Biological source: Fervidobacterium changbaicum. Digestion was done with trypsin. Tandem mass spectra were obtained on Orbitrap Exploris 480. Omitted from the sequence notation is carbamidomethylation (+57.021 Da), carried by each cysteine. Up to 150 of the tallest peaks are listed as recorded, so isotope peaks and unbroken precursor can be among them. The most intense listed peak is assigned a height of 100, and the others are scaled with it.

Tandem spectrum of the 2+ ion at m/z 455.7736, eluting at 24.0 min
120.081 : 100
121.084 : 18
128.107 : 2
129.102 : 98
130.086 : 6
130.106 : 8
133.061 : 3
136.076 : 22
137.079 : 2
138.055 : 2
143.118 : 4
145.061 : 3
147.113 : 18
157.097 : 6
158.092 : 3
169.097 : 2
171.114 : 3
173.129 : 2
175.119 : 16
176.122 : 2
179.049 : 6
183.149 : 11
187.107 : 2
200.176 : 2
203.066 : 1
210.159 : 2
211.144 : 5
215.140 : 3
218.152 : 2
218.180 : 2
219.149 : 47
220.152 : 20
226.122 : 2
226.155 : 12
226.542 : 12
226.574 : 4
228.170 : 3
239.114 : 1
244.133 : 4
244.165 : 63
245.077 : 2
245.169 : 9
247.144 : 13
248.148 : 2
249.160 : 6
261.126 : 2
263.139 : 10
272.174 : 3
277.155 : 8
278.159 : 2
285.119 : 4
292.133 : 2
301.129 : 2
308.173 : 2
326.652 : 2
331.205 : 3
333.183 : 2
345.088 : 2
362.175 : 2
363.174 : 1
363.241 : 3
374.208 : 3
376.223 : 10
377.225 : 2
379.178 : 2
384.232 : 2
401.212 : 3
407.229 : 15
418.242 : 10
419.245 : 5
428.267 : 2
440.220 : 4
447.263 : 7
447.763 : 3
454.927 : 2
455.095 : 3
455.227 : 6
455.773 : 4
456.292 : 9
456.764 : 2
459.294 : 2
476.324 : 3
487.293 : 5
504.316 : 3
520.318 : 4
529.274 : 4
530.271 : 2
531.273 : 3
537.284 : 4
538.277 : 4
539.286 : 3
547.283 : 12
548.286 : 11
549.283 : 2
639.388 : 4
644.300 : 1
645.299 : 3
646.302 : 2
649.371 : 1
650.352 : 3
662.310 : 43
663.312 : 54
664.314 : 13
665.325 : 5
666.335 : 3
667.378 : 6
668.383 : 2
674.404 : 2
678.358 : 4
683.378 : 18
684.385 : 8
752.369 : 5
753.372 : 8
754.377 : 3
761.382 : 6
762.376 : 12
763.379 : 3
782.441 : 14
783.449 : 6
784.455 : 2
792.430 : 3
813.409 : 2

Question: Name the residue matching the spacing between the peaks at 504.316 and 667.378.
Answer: The residue matching the gap of 163.062 is tyrosine (Y), residue mass 163.063.

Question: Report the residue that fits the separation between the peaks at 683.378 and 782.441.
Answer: The spacing of 99.063 matches valine (V), whose residue mass is 99.068.

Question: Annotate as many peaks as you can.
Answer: [(129.102, "y1-H2O"), (130.086, "y1-NH3"), (130.106, "y1-H2O isotope"), (136.076, "imm. Y"), (137.079, "imm. Y isotope"), (147.113, "y1"), (200.176, "a2"), (210.159, "b2-H2O"), (211.144, "b2-NH3"), (226.155, "y2-H2O"), (228.170, "b2"), (244.165, "y2"), (245.169, "y2 isotope"), (363.241, "a3"), (374.208, "b3-NH3"), (376.223, "int VYL"), (377.225, "int VYL isotope"), (407.229, "y3"), (440.220, "int YLY"), (447.263, "p-NH3++"), (447.763, "p-NH3++ isotope"), (455.773, "p++"), (476.324, "a4"), (487.293, "b4-NH3"), (504.316, "b4"), (520.318, "y4"), (539.286, "int VYLY"), (639.388, "a5"), (649.371, "b5-H2O"), (650.352, "b5-NH3"), (667.378, "b5"), (668.383, "b5 isotope"), (683.378, "y5"), (684.385, "y5 isotope"), (782.441, "y6"), (783.449, "y6 isotope"), (784.455, "y6 2nd isotope")]

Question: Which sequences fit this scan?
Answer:
- KVYLYPK, 0.99

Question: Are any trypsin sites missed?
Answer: 1, on the C-terminal side of K1.

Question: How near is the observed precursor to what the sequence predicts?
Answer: Since the calculated m/z is 455.7735, the error works out to +0.3 ppm.

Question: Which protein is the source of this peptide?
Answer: Ferredoxin (CBS1_01760, A0ABX5QQ45), residues 480 to 486.